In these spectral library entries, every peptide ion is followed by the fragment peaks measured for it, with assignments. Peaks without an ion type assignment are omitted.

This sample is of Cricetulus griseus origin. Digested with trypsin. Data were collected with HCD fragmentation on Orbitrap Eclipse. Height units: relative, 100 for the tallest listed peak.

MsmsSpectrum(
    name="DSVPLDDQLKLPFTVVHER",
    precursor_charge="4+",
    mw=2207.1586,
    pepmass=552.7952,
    moz=[175.071, 175.119, 185.056, 203.066, 284.123, 477.514, 477.764, 492.764, 540.285, 636.351, 639.359, 740.403, 848.956, 849.454, 905.500, 984.523],
    intensity=[39, 26, 23, 47, 68, 70, 65, 87, 50, 99, 27, 53, 31, 42, 37, 100],
    annotation=["a(2)", "y(1)", "b(2)-H2O", "b(2)", "b(3)-H2O", "y(16)(4+)", "y(16)(4+) 13C", "y(8)(2+)", "y(4)", "y(16)(3+)", "y(5)", "y(6)", "y(14)(2+)", "y(14)(2+) 13C", "y(15)(2+)", "y(8)"]
)
ID confidence: confident, 99%

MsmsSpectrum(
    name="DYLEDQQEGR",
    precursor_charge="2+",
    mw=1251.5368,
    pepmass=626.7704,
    moz=[136.075, 175.119, 215.139, 232.141, 243.133, 245.077, 251.102, 279.097, 358.159, 361.181, 392.182, 487.727, 489.238, 600.271, 617.301, 617.782, 715.300, 732.325, 843.356, 861.367, 974.450],
    intensity=[10, 9, 9, 13, 13, 4, 100, 59, 4, 9, 11, 5, 9, 8, 28, 4, 3, 66, 9, 99, 51],
    annotation=["imm(Y)", "y(1)", "internal-LE-CO", "y(2)", "internal-LE", "internal-ED", "a(2)", "b(2)", "y(6)-NH3(2+)", "y(3)", "b(3)", "y(8)(2+)", "y(4)", "y(5)-NH3", "y(5)", "parent-H2O(2+)", "y(6)-NH3", "y(6)", "y(7)-H2O", "y(7)", "y(8)"]
)
ID confidence: confident, 99%

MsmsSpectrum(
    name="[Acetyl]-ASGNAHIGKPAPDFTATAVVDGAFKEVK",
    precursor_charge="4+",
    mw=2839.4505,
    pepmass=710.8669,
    moz=[246.181, 259.105, 276.171, 389.727, 443.193, 447.244, 496.775, 580.241, 598.984, 632.347, 650.394, 693.335, 703.348, 721.426, 750.360, 778.443, 789.382, 830.906, 839.914, 866.429, 875.434, 878.453, 893.470, 897.968, 924.969, 992.535, 1046.529, 1091.616],
    intensity=[27, 11, 11, 18, 13, 11, 19, 19, 14, 11, 14, 23, 10, 11, 11, 52, 26, 47, 21, 53, 49, 11, 100, 24, 18, 61, 18, 13],
    annotation=["y(2)", "internal-SGN", "internal-FK", "y(7)(2+)", "b(5)", "y(8)(2+)", "y(9)(2+)", "b(6)", "y(17)(3+)", "y(12)(2+)", "y(5)", "b(7)", "b(14)(2+)", "y(6)", "b(8)", "y(7)", "b(16)(2+)", "b(17)-H2O(2+)", "b(17)(2+)", "b(18)-H2O(2+)", "b(18)(2+)", "b(9)", "y(8)", "y(17)(2+)", "b(19)(2+)", "y(9)", "b(11)", "y(10)"]
)
ID confidence: confident, 99%